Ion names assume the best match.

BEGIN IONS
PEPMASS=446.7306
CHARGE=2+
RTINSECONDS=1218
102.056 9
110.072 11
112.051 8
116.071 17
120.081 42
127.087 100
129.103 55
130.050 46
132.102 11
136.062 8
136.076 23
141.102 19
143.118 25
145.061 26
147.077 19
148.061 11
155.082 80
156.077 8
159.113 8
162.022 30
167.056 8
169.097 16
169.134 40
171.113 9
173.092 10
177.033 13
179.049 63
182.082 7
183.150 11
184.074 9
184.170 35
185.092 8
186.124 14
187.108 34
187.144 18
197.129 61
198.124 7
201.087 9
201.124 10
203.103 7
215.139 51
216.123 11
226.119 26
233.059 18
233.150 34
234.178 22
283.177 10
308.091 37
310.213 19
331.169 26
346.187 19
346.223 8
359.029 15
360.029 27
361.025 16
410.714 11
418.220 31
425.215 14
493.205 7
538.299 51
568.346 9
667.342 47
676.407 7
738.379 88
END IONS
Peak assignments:
102.056 → imm E
127.087 → a2
136.076 → imm Y
155.082 → b2
182.082 → y1
198.124 → a3
226.119 → b3
418.220 → y7++
425.215 → y3
538.299 → y4
667.342 → y5
738.379 → y6
Peptide candidates: {"GPAELRSY": 0.99}
Modified residues: none | Elemental formula: C39H61N11O13 | Intensity explained: 31% | Cleavages seen: 6 of 7 | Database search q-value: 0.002 | Protein match: Melanoma inhibitory activity protein 2 (Mia2, Q91ZV0) | Protein positions: 1229-1236 | Species: Mus musculus | Precursor neutral mass: 891.447 Da | Order not shown by the fragments: R6-S7

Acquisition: Taxon: Mus musculus. Protease: none. Spectra were acquired by HCD fragmentation.